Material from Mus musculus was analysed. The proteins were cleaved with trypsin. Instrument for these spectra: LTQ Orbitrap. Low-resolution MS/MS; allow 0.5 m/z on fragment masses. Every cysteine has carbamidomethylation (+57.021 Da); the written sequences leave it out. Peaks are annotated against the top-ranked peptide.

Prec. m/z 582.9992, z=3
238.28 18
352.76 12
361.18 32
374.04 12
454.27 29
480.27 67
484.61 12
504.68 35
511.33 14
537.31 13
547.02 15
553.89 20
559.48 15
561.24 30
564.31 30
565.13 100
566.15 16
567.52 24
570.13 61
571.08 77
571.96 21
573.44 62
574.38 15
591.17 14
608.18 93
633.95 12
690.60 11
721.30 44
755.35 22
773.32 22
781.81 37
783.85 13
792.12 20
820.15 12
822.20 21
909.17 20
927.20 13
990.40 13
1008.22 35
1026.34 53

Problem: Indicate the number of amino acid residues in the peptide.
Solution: Peptide length = 16 residues.

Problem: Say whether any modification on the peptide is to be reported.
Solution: Yes, this peptide has a heavy SILAC label on R16.

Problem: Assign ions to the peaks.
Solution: y2 +GR(+6) 238.28; y4 +NQ 480.27; y5 +Q 608.18; y6 +L 721.30; y6 2+ 361.18; y7 +V 820.15; y8 2+ +S 454.27; y14 2+ 781.81; b10 1026.34; b11 2+ +L 570.13; b14 2+ +QNQ 755.35; b15 2+ +G 783.85; y5-NH3 591.17; b10-H2O 2+ 504.68; b11-H2O 2+ 561.24

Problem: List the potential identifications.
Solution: LASIVEQVSVLQNQGR(+6)
Match probability: 99%
Competing matches: none in contention

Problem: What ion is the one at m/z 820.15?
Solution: What appears at m/z 820.15 is y7, namely the last 7 residues (VLQNQGR), charge 1+.

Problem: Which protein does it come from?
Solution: Delta-1-pyrroline-5-carboxylate synthase (Aldh18a1, Q9Z110), residues 95 to 110.